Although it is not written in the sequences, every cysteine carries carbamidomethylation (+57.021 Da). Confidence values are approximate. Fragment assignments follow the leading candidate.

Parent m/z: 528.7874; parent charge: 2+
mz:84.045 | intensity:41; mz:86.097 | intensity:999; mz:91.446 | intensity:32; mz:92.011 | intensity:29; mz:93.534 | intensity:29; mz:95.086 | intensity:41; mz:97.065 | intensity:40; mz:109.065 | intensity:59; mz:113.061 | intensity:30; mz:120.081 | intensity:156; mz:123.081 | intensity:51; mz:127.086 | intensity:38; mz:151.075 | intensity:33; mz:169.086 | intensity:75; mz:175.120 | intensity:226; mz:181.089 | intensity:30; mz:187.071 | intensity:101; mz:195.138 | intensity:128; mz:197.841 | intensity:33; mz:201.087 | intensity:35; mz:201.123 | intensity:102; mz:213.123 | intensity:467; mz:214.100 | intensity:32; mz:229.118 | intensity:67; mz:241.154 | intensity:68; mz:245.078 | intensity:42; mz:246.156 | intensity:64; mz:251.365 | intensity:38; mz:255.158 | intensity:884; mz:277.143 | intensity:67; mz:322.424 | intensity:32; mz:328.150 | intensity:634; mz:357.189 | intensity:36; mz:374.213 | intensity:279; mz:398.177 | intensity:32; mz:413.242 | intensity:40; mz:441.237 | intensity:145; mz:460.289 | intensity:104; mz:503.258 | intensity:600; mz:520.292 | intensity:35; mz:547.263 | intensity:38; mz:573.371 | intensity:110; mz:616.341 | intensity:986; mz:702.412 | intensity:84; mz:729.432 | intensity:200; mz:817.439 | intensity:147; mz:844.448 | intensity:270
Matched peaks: {"E-H2O immonium": 84.045, "L/I immonium": 86.097, "y1": 175.120, "int. AD": 187.071, "int. EA": 201.087, "int. DL-CO": 201.123, "b2": 213.123, "int. DL": 229.118, "b3": 328.150, "y3-NH3": 357.189, "y3": 374.213, "a4": 413.242, "b4": 441.237, "y4": 503.258, "y5": 616.341, "y6": 729.432, "y7": 844.448}
First choice: (fo)-LADLLEAQR [90%]
Modifications: formylation on the N-terminus
Formula: C45H77N13O16
Monoisotopic mass: 1055.5611 Da
Error: -0.8 ppm
Bonds covered: 6 of 8
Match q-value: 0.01
Measured neutral mass: 1055.560 Da
Stretches of unproven order: L1-A2, A7-Q8

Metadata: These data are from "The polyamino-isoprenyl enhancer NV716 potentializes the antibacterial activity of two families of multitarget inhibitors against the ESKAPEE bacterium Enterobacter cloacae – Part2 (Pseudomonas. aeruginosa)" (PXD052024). The sample derives from Pseudomonas aeruginosa BWHPSA046. Conditions of this sample: strain: PAO1; material: total cell lysate; extract: streptavidin enrichment of desthiobiotin-clicked proteins. Proteins were cut into peptides with trypsin. Mass spectrometer used: Q Exactive Plus. Note that fragments of known charge are reported as if singly charged.